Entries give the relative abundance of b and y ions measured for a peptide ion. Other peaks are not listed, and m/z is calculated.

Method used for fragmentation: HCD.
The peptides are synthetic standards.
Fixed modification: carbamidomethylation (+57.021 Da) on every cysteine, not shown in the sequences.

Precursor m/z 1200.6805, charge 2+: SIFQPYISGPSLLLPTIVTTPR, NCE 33
175.119 6 y1
201.123 34 b2
272.172 17 y2
348.192 16 b3
373.219 6 y3
474.267 13 y4
476.250 7 b4
573.336 20 y5
736.366 4 b6
849.451 3 b7
884.520 85 y8
963.059 4 y18++
997.604 39 y9
1110.688 35 y10
1223.772 10 y11
1310.804 5 y12
1407.857 50 y13
1464.878 69 y14
1551.911 100 y15
1664.995 12 y16
1828.026 7 b17
1828.058 7 y17
1925.111 29 y18
1927.094 15 b18

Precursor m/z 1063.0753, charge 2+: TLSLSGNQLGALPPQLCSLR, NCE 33
175.119 8 y1
215.139 7 b2
288.203 3 y2
302.171 5 b3
375.235 3 y3
415.255 1 b4
535.266 4 y4
648.350 3 y5
673.352 1 b7
801.410 3 b8
873.461 7 y7
970.514 100 y8
971.516 44 b10
1083.598 14 y9
1154.635 8 y10
1155.637 3 b12
1211.656 32 y11
1324.741 13 y12
1349.742 2 b14
1452.799 3 y13
1566.842 2 y14
1623.864 4 y15
1710.896 3 y16

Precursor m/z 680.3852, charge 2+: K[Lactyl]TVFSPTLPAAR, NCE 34
175.119 17 y1
246.156 2 y2
302.171 32 b2
317.193 1 y3
363.219 4 y7++
401.239 31 b3
414.246 30 y4
527.330 3 y5
548.308 2 b4
628.378 4 y6
635.340 2 b5
725.430 87 y7
812.462 76 y8
959.531 100 y9
1058.599 67 y10
1159.647 24 y11

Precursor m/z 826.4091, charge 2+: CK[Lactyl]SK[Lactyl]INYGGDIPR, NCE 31
175.119 100 y1
272.172 61 y2
361.154 17 b2
385.256 41 y3
446.220 2 y8++
448.186 3 b3
500.283 10 y4
519.750 3 b7++
614.326 13 y6
777.389 21 y7
891.432 55 y8
1004.516 32 y9
1095.514 2 b8
1204.632 14 y10
1291.664 44 y11
1477.699 3 b12

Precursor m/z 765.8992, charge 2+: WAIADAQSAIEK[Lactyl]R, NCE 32
175.119 20 y1
258.124 100 b2
371.208 22 b3
375.235 12 y2
388.219 1 y6++
504.278 18 y3
545.280 1 y9++
557.272 5 b5
617.362 12 y4
628.309 2 b6
688.399 15 y5
775.431 28 y6
843.400 1 b8
903.489 23 y7
914.437 2 b9
974.527 30 y8
1027.521 1 b10
1089.553 36 y9
1160.591 47 y10
1273.675 19 y11
1344.712 9 y12